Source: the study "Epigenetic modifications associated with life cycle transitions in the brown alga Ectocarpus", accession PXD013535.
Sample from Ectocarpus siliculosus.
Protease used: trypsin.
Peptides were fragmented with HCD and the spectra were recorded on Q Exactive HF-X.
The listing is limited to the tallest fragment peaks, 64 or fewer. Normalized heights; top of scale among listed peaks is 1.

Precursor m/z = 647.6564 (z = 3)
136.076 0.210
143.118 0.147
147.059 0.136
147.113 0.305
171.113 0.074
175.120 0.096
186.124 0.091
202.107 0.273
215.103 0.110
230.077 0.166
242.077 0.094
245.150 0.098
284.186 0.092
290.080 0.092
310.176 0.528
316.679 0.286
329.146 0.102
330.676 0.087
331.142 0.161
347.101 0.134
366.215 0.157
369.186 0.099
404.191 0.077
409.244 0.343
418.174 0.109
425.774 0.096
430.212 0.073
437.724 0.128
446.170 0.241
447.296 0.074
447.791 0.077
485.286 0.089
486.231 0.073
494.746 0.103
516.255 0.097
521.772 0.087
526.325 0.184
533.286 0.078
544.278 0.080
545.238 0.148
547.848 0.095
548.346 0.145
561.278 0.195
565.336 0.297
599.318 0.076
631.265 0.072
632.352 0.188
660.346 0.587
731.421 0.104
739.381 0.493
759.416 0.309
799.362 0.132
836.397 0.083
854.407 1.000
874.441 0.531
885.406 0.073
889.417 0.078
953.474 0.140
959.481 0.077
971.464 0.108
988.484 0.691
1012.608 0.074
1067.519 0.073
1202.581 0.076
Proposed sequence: FQREVVDNVDC[Propionamide]GVVYK, 0.90
PTMs: propionamide on C11
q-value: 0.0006
Protein's organism: Ectocarpus siliculosus
Measured neutral mass: 1939.947 Da
Residues whose order the peaks leave open: F1-E4, G12-V13
Identified fragments:
136.076 0.210 imm(Y)
143.118 0.147 ?
147.059 0.136 ?
147.113 0.305 y1
171.113 0.074 ?
175.120 0.096 ?
186.124 0.091 ?
202.107 0.273 ?
215.103 0.110 internal VD
230.077 0.166 internal DN
242.077 0.094 ?
245.150 0.098 ?
284.186 0.092 ?
290.080 0.092 internal DC[Propionamide]
310.176 0.528 y2
316.679 0.286 ?
329.146 0.102 internal VDN
330.676 0.087 b5^2+
331.142 0.161 internal C[Propionamide]GV
347.101 0.134 internal DC[Propionamide]G
366.215 0.157 ?
369.186 0.099 ?
404.191 0.077 ?
409.244 0.343 y3
418.174 0.109 ?
425.774 0.096 ?
430.212 0.073 internal C[Propionamide]GVV
437.724 0.128 b7^2+
446.170 0.241 internal VDC[Propionamide]G
447.296 0.074 ?
447.791 0.077 ?
485.286 0.089 ?
486.231 0.073 b8-17^2+
494.746 0.103 b8^2+
516.255 0.097 ?
521.772 0.087 ?
526.325 0.184 ?
533.286 0.078 a4
544.278 0.080 b9^2+
545.238 0.148 ?
547.848 0.095 ?
548.346 0.145 ?
561.278 0.195 b4
565.336 0.297 y5
599.318 0.076 ?
631.265 0.072 ?
632.352 0.188 a5
660.346 0.587 b5
731.421 0.104 a6
739.381 0.493 y6
759.416 0.309 b6
799.362 0.132 ?
836.397 0.083 y7-18
854.407 1.000 y7
874.441 0.531 b7
885.406 0.073 ?
889.417 0.078 b15-17^2+
953.474 0.140 y8
959.481 0.077 ?
971.464 0.108 b8-17
988.484 0.691 b8
1012.608 0.074 ?
1067.519 0.073 y9
1202.581 0.076 b10